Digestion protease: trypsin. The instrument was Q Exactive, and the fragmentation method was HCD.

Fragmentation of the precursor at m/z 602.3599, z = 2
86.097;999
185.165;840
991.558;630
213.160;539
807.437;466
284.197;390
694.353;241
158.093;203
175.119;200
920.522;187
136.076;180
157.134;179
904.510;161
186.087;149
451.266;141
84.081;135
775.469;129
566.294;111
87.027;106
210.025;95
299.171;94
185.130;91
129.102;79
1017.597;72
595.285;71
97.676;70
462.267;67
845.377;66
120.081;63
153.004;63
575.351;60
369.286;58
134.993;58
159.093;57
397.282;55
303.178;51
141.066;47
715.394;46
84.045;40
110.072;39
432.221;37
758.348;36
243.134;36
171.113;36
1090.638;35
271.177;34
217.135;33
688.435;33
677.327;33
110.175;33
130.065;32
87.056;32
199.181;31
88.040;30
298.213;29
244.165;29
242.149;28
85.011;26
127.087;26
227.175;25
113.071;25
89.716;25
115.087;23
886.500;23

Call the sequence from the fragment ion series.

Precursor m/z = 602.3599, charge = 2+, neutral mass = 1202.705 Da.

y ladder, read from the C-terminal end, beginning with water plus a proton (19.018):
y1 175.119: +156.101 = R
y3 451.266: +276.147 = a gap that fits L/I + Y (order open)
y4 566.294: +115.028 = D
y5 694.353: +128.059 = Q
y6 807.437: +113.084 = L/I
y7 920.522: +113.085 = L/I
y8 991.558: +71.036 = A
Delta (MH+ - last y): 212.15 = a gap that fits L/I + V (order open)

b series from the N-terminal end, starting value H+ (1.007):
b2 213.160: +212.153 = a gap that fits L/I + V (order open)
b3 284.197: +71.037 = A
b4 397.282: +113.085 = L/I

Reading, N- to C-terminus: (212.153 Da)ALLQD(276.147 Da)R (unresolved stretches are given as masses). Each L may be isoleucine.

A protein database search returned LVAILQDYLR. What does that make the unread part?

212.153 Da is LV, whose residues add up to 212.152.
276.147 Da is YL, whose residues add up to 276.147.
Total: 1202.702 Da calculated, 1202.705 Da from the precursor.

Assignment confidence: 99%
Ion assignments: Imm-L/I = 86.10; a2 = 185.17; y8 = 991.56; b2 = 213.16; y6 = 807.44; b3 = 284.20; y5 = 694.35; y1-17 = 158.09; y1 = 175.12; y7 = 920.52; Imm-Y = 136.08; int AI-28 = 157.13; y3 = 451.27; y4 = 566.29; int AI = 185.13; a4 = 369.29; b4 = 397.28; Imm-Q-17 = 84.05; int VA = 171.11; y2-17 = 271.18; y5-17 = 677.33; int IL-28 = 199.18; Imm-D = 88.04; int AIL = 298.21; int LQ = 242.15; int IL = 227.18
Looks chimeric with: NALESLLSVTR (2+, m/z 601.84): b2 = 186.09; b3 = 299.17; y4 = 462.27; y5 = 575.35; y6 = 688.44; y7 = 775.47; y8 = 904.51; y9 = 1017.60